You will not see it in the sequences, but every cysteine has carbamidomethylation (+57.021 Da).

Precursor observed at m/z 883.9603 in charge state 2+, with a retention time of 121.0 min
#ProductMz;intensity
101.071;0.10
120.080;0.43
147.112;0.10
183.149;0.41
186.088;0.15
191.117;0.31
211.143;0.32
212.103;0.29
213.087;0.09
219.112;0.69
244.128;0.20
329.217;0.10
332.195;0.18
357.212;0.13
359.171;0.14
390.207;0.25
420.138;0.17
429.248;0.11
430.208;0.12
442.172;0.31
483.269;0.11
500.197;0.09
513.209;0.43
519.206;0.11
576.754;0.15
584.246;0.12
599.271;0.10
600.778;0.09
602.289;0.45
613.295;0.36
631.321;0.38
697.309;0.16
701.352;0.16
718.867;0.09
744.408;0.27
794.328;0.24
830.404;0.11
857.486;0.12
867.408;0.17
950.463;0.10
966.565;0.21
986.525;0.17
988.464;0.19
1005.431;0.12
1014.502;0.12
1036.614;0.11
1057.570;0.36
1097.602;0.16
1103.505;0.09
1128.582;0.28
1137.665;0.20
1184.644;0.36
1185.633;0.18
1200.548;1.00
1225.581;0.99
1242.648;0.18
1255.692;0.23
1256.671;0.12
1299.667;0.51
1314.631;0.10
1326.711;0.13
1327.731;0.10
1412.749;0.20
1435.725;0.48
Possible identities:
* AFLPLPNFGLGYNESK, probability 50%
* AFLPLPNFGIGYNESK, probability 50%
Observed mass: 1765.906 Da
Peak labels for the first candidate:
147.112,y1
697.309,y6
867.408,y8
1014.502,y9
1225.581,y11
613.295,y11 2+
1435.725,y13
219.112,b2
332.195,b3
429.248,b4
191.117,a2
359.171,PNF internal
120.080,Imm-F
Likely interfering peptide: CMQVFQPNFALLPDSAEVPDGASR/3 at m/z 883.75, with y4 390.207, b3 420.138, b4 519.206, y6 602.289, y7 701.352, b6 794.328, y10 988.464, b8 1005.431, y12 1200.548

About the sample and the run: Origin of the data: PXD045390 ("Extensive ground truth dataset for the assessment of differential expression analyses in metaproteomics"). Digestion protease: trypsin. Acquisition: HCD on Orbitrap Exploris 480.